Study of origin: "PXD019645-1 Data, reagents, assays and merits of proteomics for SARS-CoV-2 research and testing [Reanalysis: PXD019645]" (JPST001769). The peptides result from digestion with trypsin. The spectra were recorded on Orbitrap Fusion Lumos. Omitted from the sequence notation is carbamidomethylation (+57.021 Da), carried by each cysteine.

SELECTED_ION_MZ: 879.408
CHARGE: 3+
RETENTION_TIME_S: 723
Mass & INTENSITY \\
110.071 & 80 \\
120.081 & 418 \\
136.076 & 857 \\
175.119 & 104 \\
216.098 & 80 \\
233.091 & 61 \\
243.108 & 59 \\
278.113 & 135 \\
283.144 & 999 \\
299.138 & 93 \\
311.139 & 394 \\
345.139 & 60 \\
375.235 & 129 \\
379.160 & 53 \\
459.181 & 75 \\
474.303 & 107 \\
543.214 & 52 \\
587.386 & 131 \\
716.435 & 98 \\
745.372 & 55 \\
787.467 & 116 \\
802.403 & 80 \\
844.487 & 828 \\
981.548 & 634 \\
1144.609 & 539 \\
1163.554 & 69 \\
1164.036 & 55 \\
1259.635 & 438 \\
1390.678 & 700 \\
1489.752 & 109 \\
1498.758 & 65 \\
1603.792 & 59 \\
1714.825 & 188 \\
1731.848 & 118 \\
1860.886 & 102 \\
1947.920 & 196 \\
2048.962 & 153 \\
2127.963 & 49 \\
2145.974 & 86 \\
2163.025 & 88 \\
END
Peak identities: 175.119 y1 +R, 375.235 y3 +SL, 474.303 y4 +V, 587.386 y5 +I, 716.435 y6 +E, 787.467 y7 +A, 844.487 y8 +G, 981.548 y9 +H, 1144.609 y10 +Y, 1259.635 y11 +D, 1390.678 y12 +M, 1489.752 y13 +V, 745.372 y13^2, 1603.792 y14 +N, 802.403 y14^2, 1731.848 y15 +Q, 1860.886 y16 +E, 1947.920 y17 +S, 2048.962 y18 +T, 2163.025 y19 +N, 311.139 b2 +FY, 1714.825 y15-17, 2145.974 y19-17, 283.144 a2, 216.098 internal-NT, 243.108 internal-QN, 278.113 internal-YN, 345.139 internal-SEQ, 379.160 internal-YNT, 459.181 internal-SEQN, 110.071 imm. H, 120.081 imm. F, 136.076 imm. Y
Candidate sequences:
1. FYYNTSEQNVMDYHGAEIVSLR, 99%
PTMs: none
Elemental formula: C117H170N30O38S
Calculated mass: 2635.2013 Da
Matched intensity: 95%
Cleavages seen: 19 of 21
Observed mass: 2635.202 Da
Residues the ladder does not order: F1-Y2, S20-L21